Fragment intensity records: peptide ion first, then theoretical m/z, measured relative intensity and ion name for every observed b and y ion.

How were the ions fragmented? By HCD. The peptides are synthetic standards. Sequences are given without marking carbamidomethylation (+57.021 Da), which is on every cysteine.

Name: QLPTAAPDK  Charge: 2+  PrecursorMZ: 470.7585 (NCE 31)
147.113|121 <y1>
242.150|166 <b2>
262.140|33 <y2>
350.187|616 <y7++>
359.193|374 <y3>
406.729|15 <y8++>
430.230|117 <y4>
501.267|125 <y5>
602.314|160 <y6>
699.367|999 <y7>
812.451|21 <y8>

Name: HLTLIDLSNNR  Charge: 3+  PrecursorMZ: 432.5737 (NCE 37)
175.119|211 <y1>
245.622|5 <y4++>
251.150|953 <b2>
289.162|103 <y2>
352.198|392 <b3>
403.205|293 <y3>
465.282|405 <b4>
490.237|999 <y4>
578.366|71 <b5>
603.321|324 <y5>
693.393|159 <b6>
718.348|320 <y6>

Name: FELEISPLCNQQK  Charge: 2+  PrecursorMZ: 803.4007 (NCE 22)
147.113|32 <y1>
275.171|23 <y2>
277.118|253 <b2>
390.202|173 <b3>
403.230|14 <y3>
444.224|17 <y7++>
487.740|19 <y8++>
517.273|62 <y4>
519.245|418 <b4>
544.282|34 <y9++>
608.803|25 <y10++>
632.329|315 <b5>
665.345|312 <y11++>
677.304|81 <y5>
719.361|205 <b6>
729.867|16 <y12++>
790.388|19 <y6>
816.414|13 <b7>
887.440|766 <y7>
929.498|31 <b8>
974.472|999 <y8>
1087.556|356 <y9>
1089.529|29 <b9>
1203.571|11 <b10>
1216.599|173 <y10>
1329.683|97 <y11>
1331.630|15 <b11>
1459.689|31 <b12>

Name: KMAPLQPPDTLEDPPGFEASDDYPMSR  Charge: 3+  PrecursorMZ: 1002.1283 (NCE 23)
175.119|22 <y1>
331.180|47 <b3>
490.244|132 <y4>
540.281|15 <b10++>
541.317|23 <b5>
596.823|10 <b11++>
653.308|121 <y5>
659.274|10 <y11++>
661.345|26 <b12++>
669.375|379 <b6>
718.858|32 <b13++>
736.312|72 <y13++>
766.428|16 <b7>
767.385|68 <b14++>
768.334|250 <y6>
784.838|999 <y14++>
815.911|22 <b15++>
842.351|79 <y15++>
844.422|28 <b16++>
883.361|34 <y7>
917.956|17 <b17++>
970.393|94 <y8>
982.477|31 <b18++>
1017.996|25 <b19++>
1041.431|93 <y9>
1079.555|19 <b10>
1168.505|226 <y21++>
1170.473|86 <y10>
1192.639|32 <b11>
1317.542|23 <y11>
1321.682|70 <b12>
1374.563|33 <y12>
1436.709|274 <b13>
1471.616|120 <y13>
1568.669|97 <y14>

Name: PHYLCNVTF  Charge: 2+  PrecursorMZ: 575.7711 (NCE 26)
166.086|458 <y1>
235.119|165 <b2>
267.134|962 <y2>
336.152|26 <b5++>
366.202|16 <y3>
393.174|251 <b6++>
398.182|59 <b3>
442.708|274 <b7++>
480.245|10 <y4>
493.232|700 <b8++>
511.266|103 <b4>
640.276|26 <y5>
671.297|119 <b5>
785.340|575 <b6>
884.408|999 <b7>
985.456|248 <b8>

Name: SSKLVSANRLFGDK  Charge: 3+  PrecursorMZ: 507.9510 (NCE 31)
147.113|242 <y1>
175.071|95 <b2>
262.140|40 <y2>
303.166|115 <b3>
319.161|87 <y3>
416.250|226 <b4>
425.233|23 <y7++>
460.751|60 <y8++>
466.230|59 <y4>
472.270|27 <b9++>
504.267|493 <y9++>
515.319|79 <b5>
528.812|26 <b10++>
553.801|910 <y10++>
579.314|25 <y5>
602.346|54 <b11++>
602.351|54 <b6>
610.343|999 <y11++>
630.857|19 <b12++>
673.388|8 <b7>
674.391|348 <y12++>
688.370|105 <b13++>
717.907|37 <y13++>
849.458|15 <y7>
920.495|15 <y8>
1007.527|104 <y9>
1106.595|22 <y10>
1219.679|6 <y11>

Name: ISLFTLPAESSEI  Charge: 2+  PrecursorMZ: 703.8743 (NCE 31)
132.102|201 <y1>
201.123|148 <b2>
261.145|49 <y2>
314.207|82 <b3>
435.209|38 <y4>
461.276|34 <b4>
562.324|201 <b5>
564.251|47 <y5>
675.408|147 <b6>
732.341|999 <y7>
843.497|23 <b8>
845.425|99 <y8>

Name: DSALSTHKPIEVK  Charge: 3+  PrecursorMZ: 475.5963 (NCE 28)
147.113|66 <y1>
203.066|218 <b2>
246.181|186 <y2>
274.103|95 <b3>
293.184|28 <y5++>
357.231|24 <y6++>
375.224|19 <y3>
387.187|17 <b4>
425.761|71 <y7++>
476.285|102 <y8++>
519.801|429 <y9++>
576.343|681 <y10++>
585.361|167 <y5>
590.304|20 <b11++>
611.861|999 <y11++>
655.377|142 <y12++>
713.456|55 <y6>
840.421|6 <b8>
850.515|32 <y7>
951.562|10 <y8>
1038.594|21 <y9>

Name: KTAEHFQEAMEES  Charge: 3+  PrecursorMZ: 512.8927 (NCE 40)
106.050|999 <y1>
230.150|36 <b2>
235.092|38 <y2>
284.148|17 <b5++>
357.682|65 <b6++>
421.711|282 <b7++>
430.230|37 <b4>
486.233|550 <b8++>
521.751|665 <b9++>
567.289|220 <b5>
587.271|66 <b10++>
651.793|13 <b11++>
714.357|201 <b6>
842.416|98 <b7>
971.458|85 <b8>
1042.495|223 <b9>
1173.536|41 <b10>

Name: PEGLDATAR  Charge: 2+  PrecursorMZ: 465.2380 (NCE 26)
175.119|124 <y1>
227.103|644 <b2>
284.124|157 <b3>
347.204|40 <y3>
397.208|70 <b4>
418.241|204 <y4>
533.268|343 <y5>
583.272|46 <b6>
646.352|85 <y6>
703.373|999 <y7>
832.416|528 <y8>

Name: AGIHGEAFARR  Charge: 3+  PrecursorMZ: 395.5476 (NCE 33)
129.066|39 <b2>
175.119|251 <y1>
310.685|158 <y5++>
331.220|23 <y2>
375.206|37 <y6++>
379.209|34 <b4>
402.257|37 <y3>
403.717|999 <y7++>
472.246|904 <y8++>
528.789|71 <y9++>
557.299|162 <y10++>
806.427|61 <y7>

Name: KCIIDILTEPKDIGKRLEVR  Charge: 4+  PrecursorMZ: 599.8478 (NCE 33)
175.119|433 <y1>
274.187|333 <y2>
289.133|67 <b2>
402.217|21 <b3>
403.230|21 <y3>
429.269|31 <y7++>
437.602|396 <y11+++>
479.276|34 <b8++>
485.811|555 <y8++>
514.298|61 <y13+++>
515.301|49 <b4>
516.314|45 <y4>
543.325|138 <y9++>
551.993|55 <y14+++>
589.688|71 <y15+++>
607.372|123 <y10++>
628.030|59 <y16+++>
630.328|245 <b5>
655.899|999 <y11++>
665.725|91 <y17+++>
703.419|101 <y18+++>
708.401|48 <b18+++>
713.884|67 <b12++>
720.420|214 <y12++>
741.424|29 <b19+++>
743.412|266 <b6>
756.763|101 <y19+++>
770.944|635 <y13++>
827.486|260 <y14++>
856.496|72 <b7>
884.028|74 <y15++>
941.541|169 <y16++>
957.544|31 <b8>
998.083|118 <y17++>